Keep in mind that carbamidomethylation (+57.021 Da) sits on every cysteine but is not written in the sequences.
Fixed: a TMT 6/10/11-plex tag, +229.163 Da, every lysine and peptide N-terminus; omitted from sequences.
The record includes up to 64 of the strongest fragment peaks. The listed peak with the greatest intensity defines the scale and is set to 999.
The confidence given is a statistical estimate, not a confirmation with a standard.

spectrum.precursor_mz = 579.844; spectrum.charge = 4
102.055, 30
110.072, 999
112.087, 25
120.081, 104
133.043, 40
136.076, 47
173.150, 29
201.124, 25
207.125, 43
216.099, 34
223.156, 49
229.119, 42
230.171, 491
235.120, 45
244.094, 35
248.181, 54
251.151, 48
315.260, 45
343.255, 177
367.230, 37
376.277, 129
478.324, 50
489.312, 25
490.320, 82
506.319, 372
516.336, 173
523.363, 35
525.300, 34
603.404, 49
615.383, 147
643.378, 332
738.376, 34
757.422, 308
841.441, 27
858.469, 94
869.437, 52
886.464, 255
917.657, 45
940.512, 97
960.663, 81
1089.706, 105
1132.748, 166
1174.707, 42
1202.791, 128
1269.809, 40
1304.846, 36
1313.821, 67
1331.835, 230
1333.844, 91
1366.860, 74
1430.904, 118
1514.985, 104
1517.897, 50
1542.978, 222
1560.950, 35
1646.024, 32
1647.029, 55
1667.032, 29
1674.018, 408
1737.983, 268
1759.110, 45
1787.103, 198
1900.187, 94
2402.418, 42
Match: LYHNEVEIEKLNK
Estimated confidence: 99%
Mods: only the fixed ones | Calculated monoisotopic mass: 2315.3458 Da | Cleavages seen: 12 of 12 | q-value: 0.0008 | Species: Homo sapiens | Stretches of unproven order: none
Fragment annotation: 110.072 immonium H | 230.171 whole tag | 506.319 b2 | 643.378 b3 | 757.422 b4 | 886.464 b5 | 1331.835 y7 | 343.255 b1 | 615.383 a3 | 376.277 y1 | 1202.791 y6 | 1430.904 y8 | 1089.706 y5 | 858.469 a5 | 490.320 y2 | 960.663 y4 | 1313.821 y7-H2O | 869.437 b5-NH3 | 478.324 a2 | 603.404 y3 | 136.076 immonium Y | 315.260 a1 | 229.119 int(EV) | 244.094 int(NE) | 216.099 int(NE-CO) | 102.055 immonium E | 201.124 int(EV-CO)

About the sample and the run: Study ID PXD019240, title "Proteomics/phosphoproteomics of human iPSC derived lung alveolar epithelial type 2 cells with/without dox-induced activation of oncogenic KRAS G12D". Material from Homo sapiens was analysed. Sample details: strain: iPSC line with NKX2-1 GFP and SFTPC tdTomato reporters; material: iPSC-derived alveolar epithelial type 2 cells; genotype: doxycycline-inducible KRAS G12D in AAVS1; extract: whole proteome; tmt mix: doxycycline vs vehicle. The protease used was trypsin. The mass spectrometer was Q Exactive HF-X. Multiply charged fragments may be listed at their singly charged m/z, since the data were charge-deconvoluted.